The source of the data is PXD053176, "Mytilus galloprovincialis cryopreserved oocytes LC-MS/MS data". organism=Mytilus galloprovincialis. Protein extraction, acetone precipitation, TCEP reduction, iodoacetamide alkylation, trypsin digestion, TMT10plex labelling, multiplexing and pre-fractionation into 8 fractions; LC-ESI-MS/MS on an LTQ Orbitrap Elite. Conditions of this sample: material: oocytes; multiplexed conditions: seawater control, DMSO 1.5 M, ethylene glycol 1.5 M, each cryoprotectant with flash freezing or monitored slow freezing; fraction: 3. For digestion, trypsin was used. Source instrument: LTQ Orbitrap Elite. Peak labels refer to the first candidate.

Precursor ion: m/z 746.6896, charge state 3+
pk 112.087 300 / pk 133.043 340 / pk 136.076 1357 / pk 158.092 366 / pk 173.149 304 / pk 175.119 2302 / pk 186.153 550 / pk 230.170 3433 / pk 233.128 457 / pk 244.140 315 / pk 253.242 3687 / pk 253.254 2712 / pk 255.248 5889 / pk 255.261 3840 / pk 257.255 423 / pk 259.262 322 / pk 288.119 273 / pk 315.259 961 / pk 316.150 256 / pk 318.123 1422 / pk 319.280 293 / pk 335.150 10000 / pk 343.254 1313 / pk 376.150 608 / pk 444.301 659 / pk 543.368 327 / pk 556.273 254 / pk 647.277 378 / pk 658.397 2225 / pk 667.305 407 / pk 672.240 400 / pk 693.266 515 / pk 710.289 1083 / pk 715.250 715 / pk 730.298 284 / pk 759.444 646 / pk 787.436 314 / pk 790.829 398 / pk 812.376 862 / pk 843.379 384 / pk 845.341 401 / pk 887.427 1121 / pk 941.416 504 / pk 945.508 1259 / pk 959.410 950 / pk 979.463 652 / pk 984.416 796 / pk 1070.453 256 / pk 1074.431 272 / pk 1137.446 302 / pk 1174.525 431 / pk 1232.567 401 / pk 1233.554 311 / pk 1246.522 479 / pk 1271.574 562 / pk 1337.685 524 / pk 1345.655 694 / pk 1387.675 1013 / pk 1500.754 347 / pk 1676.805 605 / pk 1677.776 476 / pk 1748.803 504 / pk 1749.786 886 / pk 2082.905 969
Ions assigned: 175.12 y1, 335.15 y2, 710.29 y5, 979.46 y8, 647.28 y10²⁺, 790.83 y13²⁺, 343.25 b1, 444.30 b2, 543.37 b3, 658.40 b4, 759.44 b5, 945.51 b7, 158.09 y1-NH3, 318.12 y2-NH3, 693.27 y5-NH3, 315.26 a1, 288.12 int DTA, 316.15 int TVD, 376.15 int PYD, 112.09 immonium R-NH3, 133.04 immonium C(cam), 136.08 immonium Y, 230.17 cleaved tag
Putative peptide: [+229.1629]-LTVDTADYEGVIPYDC[+57.0215]R plus a sodium ion in place of a proton (+21.982 Da), site not determined (0.90)